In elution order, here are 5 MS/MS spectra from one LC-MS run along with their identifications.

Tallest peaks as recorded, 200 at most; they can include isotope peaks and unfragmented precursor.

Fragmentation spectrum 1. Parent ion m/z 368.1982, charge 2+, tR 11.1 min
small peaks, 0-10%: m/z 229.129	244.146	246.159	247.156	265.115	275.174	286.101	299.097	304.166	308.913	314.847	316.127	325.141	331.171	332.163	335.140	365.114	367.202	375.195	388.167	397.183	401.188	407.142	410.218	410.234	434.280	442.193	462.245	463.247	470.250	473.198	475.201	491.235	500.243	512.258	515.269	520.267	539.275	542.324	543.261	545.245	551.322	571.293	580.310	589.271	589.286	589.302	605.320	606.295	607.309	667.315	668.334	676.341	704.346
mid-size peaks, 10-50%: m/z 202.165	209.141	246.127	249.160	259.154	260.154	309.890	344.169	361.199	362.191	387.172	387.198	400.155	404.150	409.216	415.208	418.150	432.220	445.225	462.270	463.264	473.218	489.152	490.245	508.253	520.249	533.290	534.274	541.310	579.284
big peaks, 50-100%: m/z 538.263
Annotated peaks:
375.195	y4
432.220	y5
579.284	y6
361.199	b3
589.286	b6
344.169	b3-NH3
401.188	b4-NH3
Leading candidate: RFGGGNK
How sure: strong
Theoretical neutral mass: 734.3824 Da
Bonds covered: 4 of 6
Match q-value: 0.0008

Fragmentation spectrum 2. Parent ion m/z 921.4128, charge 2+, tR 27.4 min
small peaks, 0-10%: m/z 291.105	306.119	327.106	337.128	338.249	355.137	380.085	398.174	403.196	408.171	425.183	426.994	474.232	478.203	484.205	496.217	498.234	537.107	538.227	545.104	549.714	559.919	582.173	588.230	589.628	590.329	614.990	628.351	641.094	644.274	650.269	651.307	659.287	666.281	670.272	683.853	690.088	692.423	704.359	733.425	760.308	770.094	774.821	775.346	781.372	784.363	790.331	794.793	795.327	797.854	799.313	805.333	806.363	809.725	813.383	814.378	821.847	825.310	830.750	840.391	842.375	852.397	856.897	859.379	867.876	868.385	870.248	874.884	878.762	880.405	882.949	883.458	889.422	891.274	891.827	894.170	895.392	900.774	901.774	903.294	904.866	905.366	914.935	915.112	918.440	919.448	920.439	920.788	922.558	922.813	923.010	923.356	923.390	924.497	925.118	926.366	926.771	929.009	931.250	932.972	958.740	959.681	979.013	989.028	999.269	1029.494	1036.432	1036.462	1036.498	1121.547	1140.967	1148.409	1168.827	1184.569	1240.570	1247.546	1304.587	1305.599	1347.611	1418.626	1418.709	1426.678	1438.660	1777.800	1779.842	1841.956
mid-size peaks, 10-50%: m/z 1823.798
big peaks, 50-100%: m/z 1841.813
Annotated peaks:
538.227	y4
666.281	y5
795.327	y6
923.390	y7
1036.498	y8
813.383	y13++
856.897	y14++
425.183	b4
496.217	b5
659.287	b6
806.363	b7
1304.587	b11
474.232	y4-CH4SO
478.203	b5-H2O
1029.494	b9-H2O
774.821	b13-H2O++
889.422	prec-CH4SO++
1305.599	b11 isotope
Leading candidate: ESHAAYFLQEQDM[Oxidation]TR
How sure: strong
Theoretical neutral mass: 1840.8050 Da
Bonds covered: 10 of 14
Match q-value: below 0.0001

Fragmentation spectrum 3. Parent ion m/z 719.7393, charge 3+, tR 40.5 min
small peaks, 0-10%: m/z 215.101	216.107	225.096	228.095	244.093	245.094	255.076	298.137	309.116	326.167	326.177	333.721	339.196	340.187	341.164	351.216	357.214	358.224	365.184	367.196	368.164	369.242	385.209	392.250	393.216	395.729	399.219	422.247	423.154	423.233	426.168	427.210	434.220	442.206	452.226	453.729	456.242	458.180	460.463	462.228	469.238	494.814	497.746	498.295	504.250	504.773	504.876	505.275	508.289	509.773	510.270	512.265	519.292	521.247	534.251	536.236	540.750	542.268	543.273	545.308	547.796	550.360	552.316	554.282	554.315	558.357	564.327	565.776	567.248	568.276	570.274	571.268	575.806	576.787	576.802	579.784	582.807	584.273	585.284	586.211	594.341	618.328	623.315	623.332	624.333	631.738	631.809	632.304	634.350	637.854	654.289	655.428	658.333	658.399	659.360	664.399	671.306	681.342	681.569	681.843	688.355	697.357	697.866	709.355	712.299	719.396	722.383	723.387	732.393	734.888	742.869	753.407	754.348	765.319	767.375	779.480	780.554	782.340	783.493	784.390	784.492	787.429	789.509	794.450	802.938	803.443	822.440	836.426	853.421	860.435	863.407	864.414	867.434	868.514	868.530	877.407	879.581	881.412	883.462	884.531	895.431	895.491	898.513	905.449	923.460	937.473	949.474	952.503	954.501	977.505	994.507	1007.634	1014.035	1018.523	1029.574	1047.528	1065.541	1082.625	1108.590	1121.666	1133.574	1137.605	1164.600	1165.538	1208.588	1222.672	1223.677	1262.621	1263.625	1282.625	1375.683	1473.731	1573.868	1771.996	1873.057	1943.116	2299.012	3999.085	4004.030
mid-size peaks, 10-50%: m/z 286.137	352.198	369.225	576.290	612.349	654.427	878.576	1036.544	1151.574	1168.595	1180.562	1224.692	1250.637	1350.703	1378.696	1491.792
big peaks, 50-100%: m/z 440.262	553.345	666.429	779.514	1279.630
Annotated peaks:
369.225	y3
440.262	y4
553.345	y5
666.429	y6
333.721	y6++
779.514	y7
878.576	y8
1121.666	y10
1943.116	y18
1029.574	y19++
215.101	b2
286.137	b3
385.209	b4
498.295	b5
722.383	b7
836.426	b8
923.460	b9
462.228	b9++
1036.544	b10
1151.574	b11
576.290	b11++
1279.630	b12
1378.696	b13
1491.792	b14
802.938	b15++
351.216	y3-H2O
352.198	y3-NH3
423.233	y4-NH3
367.196	b4-H2O
905.449	b9-H2O
1018.523	b10-H2O
509.773	b10-H2O++
510.270	b10-NH3++
1133.574	b11-H2O
1262.621	b12-NH3
631.809	b12-NH3++
681.342	b13-NH3++
357.214	a4
1350.703	a13
225.096	internal SH
244.093	internal DQ
452.226	internal ISHN
576.787	b11++ isotope
681.843	b13-NH3++ isotope
723.387	b7 isotope
803.443	b15++ isotope
879.581	y8 isotope
1263.625	b12-NH3 isotope
Leading candidate: VDAVISHNSIDQVILIAPPR
How sure: very strong
Theoretical neutral mass: 2156.1954 Da
Bonds covered: 16 of 19
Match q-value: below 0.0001

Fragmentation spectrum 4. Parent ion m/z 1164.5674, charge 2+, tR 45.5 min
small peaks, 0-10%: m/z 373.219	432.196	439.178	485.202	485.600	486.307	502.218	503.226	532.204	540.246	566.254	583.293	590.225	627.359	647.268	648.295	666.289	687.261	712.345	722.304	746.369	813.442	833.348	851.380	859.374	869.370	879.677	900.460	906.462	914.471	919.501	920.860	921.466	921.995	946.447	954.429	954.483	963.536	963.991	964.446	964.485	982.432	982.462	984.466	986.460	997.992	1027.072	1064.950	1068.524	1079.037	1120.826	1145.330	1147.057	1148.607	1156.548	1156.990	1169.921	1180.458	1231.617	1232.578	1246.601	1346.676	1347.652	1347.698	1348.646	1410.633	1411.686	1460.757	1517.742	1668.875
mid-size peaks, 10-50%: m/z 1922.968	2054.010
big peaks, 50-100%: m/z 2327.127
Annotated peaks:
373.219	y3
486.307	y4
1346.676	y12
502.218	b5
722.304	b7
869.370	b8
982.462	b9
1410.633	b13
900.460	y8-H2O
1231.617	y11-H2O
1232.578	y11-NH3
1068.524	y19-H2O++
647.268	b6-H2O
964.446	b9-H2O
Leading candidate: SSTPEYGFLPTTEPMGFLPTR
How sure: strong
Theoretical neutral mass: 2327.1144 Da
Bonds covered: 7 of 20
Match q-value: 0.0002

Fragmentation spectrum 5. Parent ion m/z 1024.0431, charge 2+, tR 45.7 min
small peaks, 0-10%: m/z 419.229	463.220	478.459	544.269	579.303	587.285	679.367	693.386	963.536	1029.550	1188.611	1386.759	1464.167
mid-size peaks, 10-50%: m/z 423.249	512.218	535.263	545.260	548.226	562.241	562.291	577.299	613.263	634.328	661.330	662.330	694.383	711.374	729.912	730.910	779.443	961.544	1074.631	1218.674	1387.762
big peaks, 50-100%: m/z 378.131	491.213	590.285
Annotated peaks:
419.229	y5
577.299	y7
961.544	y11
1074.631	y12
1218.674	y14
1386.759	y16
378.131	b3
491.213	b4
590.285	b5
661.330	b6
463.220	a4
562.291	a5
662.330	b6 isotope
Leading candidate: DFDLVAPAGSITALVGTSGAGK
How sure: strong
Theoretical neutral mass: 2046.0633 Da
Bonds covered: 9 of 21
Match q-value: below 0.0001

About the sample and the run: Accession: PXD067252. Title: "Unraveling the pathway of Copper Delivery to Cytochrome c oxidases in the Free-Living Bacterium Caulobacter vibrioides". The biological source of the sample is Caulobacter vibrioides NA1000. The sample: strain: NA1000; material: whole cells. Protease: trypsin. Measured on timsTOF Pro.